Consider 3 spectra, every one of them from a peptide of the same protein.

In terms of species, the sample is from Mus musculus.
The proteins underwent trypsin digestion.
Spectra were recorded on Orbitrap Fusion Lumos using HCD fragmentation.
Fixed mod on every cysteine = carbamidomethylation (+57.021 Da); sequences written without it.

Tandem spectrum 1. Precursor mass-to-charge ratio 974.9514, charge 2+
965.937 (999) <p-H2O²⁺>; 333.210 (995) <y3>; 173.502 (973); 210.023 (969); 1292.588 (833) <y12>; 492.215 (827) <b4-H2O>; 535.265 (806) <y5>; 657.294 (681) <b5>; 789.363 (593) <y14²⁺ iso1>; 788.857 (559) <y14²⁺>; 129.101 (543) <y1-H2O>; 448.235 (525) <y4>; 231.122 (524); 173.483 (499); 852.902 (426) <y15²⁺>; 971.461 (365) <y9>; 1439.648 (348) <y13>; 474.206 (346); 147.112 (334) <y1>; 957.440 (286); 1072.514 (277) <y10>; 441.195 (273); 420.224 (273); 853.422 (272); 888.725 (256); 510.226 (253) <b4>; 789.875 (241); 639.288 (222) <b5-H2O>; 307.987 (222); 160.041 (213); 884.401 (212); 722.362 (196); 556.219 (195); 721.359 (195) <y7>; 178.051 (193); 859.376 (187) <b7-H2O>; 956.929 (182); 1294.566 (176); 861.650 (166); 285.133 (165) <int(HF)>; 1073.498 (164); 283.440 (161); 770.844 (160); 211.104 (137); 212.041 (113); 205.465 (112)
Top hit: EDKHFGYTSYSVSN(deam)SVK (confidence 0.99)

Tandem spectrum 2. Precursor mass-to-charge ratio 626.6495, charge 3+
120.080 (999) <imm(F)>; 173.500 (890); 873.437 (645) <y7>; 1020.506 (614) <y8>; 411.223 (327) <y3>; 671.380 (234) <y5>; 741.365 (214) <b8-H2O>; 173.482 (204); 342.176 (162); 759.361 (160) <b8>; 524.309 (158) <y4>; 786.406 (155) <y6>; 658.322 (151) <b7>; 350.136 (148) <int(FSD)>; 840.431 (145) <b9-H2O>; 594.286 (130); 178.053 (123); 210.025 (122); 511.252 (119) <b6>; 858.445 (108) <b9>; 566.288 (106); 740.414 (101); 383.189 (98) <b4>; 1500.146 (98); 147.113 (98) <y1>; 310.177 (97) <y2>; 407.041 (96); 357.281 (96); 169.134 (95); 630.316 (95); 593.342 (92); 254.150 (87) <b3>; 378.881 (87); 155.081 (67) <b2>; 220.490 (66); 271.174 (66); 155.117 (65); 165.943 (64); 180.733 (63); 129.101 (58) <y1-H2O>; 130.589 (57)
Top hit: GPVEGAFTVFSDFLTYK (confidence 0.99)

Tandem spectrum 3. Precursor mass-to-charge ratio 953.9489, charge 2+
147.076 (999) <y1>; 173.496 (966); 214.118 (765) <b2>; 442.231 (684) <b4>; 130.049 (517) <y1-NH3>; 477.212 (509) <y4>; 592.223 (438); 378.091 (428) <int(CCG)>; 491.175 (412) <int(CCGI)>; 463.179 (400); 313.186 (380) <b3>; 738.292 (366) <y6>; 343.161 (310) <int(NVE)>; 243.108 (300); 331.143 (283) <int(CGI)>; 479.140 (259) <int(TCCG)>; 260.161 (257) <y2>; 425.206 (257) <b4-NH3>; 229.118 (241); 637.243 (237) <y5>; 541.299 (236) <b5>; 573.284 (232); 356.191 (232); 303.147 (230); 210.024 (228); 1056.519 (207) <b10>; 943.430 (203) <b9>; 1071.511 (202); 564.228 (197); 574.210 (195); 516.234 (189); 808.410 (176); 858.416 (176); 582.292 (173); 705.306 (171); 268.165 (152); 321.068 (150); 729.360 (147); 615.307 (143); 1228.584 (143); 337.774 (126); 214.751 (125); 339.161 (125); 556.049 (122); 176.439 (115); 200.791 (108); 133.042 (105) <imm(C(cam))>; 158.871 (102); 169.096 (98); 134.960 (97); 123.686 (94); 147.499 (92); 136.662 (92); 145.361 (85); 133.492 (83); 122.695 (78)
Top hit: VNVEVSAEDLLTCCGIQ (confidence 0.99)

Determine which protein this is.
Cathepsin B (Ctsb, P10605).

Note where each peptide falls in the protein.
VNVEVSAEDLLTCCGIQ (129-145), EDKHFGYTSYSVSNSVK (221-237), GPVEGAFTVFSDFLTYK (247-263).

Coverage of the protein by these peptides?
51 of 339 residues (15%).